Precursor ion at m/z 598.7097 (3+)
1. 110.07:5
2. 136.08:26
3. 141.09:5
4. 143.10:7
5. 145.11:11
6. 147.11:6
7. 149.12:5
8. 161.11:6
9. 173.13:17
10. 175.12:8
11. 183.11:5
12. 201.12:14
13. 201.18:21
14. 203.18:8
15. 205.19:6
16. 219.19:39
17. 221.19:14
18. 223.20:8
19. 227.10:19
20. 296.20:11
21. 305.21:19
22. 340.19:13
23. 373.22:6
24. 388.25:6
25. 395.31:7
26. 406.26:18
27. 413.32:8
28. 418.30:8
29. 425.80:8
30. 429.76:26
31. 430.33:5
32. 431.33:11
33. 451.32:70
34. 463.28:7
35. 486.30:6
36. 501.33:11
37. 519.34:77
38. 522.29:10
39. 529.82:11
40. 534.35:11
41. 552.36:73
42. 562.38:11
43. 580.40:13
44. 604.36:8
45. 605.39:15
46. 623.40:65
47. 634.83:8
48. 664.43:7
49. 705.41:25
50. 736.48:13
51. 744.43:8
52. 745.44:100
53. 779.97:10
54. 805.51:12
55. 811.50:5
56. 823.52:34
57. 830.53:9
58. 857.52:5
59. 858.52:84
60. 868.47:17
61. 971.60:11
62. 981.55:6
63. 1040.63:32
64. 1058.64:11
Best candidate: (itraq8)-TIPELISLATK(itraq8) - 99%
Modified residues: an iTRAQ 8-plex tag on the N-terminus and an iTRAQ 8-plex tag on K11
Monoisotopic mass: 1793.1124 Da
Cleavages seen: 9 of 10
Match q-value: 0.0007
Protein match: Glutathione peroxidase (PHATRDRAFT_50476, B7GE81)
Residues: 218-228
Identified fragments:
173.13  int. IS-CO
183.11  int. IS-H2O
201.12  int. IS
227.10  int. PE
305.21  cleaved tag
340.19  int. IPE
406.26  b1
451.32  y1
501.33  b2-H2O
519.34  b2
534.35  y2-H2O
552.36  y2
605.39  y3-H2O
623.40  y3
736.48  y4
745.44  b4
805.51  y5-H2O
823.52  y5
858.52  b5
971.60  b6
1040.63  b7-H2O
1058.64  b7

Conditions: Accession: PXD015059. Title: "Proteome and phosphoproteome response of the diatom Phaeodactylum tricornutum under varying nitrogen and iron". Sample origin: Phaeodactylum tricornutum. The sample: material: cells. Proteins were digested with trypsin. The peptides were measured on LTQ Orbitrap Velos.